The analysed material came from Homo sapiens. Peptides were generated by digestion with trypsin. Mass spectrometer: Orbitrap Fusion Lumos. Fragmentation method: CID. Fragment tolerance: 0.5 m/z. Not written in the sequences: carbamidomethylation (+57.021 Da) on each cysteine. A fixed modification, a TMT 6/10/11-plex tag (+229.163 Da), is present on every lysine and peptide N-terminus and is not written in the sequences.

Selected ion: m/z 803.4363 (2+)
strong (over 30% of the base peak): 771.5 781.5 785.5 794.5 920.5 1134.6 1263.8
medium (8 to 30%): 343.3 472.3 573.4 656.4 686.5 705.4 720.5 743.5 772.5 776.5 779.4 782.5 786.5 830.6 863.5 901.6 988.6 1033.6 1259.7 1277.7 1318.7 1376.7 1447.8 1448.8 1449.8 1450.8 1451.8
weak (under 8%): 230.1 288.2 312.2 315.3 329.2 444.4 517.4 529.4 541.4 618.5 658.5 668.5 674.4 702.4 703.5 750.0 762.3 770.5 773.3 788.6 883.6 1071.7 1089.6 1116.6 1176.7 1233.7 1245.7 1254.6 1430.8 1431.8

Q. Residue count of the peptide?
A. It has 14 residues.

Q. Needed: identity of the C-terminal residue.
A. R (arginine).

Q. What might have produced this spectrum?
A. LETLGSASTSTPGR
Confidence: 99%
Lower-ranked matches: nothing close

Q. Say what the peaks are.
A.
- y3-NH3, 312.2
- a1, 315.3
- y3, 329.2
- b1, 343.3
- a2, 444.4
- b2, 472.3
- y5, 517.4
- b3, 573.4
- y6, 618.5
- a4, 658.5
- b4-H2O, 668.5
- b4, 686.5
- y7, 705.4
- b5, 743.5
- y8, 776.5
- precursor-H2O 2+, 794.5
- b6, 830.6
- y9, 863.5
- b7-H2O, 883.6
- b7, 901.6
- y10, 920.5
- b8, 988.6
- y11, 1033.6
- b9-H2O, 1071.7
- b9, 1089.6
- y12-H2O, 1116.6
- y12, 1134.6
- b10, 1176.7
- y13-H2O, 1245.7
- b11-H2O, 1259.7
- y13, 1263.8
- b11, 1277.7
- b13, 1431.8

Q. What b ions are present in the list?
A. b1, b2, b3, b4, b5, b6, b7, b8, b9, b10, b11 and b13.

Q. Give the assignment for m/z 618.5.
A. Peak at m/z 618.5, assigned y6: the last 6 residues (TSTPGR), charge 1+.

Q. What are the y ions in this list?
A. y3, y5, y6, y7, y8, y9, y10, y11, y12 and y13.

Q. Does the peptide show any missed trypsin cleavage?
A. No missed cleavages.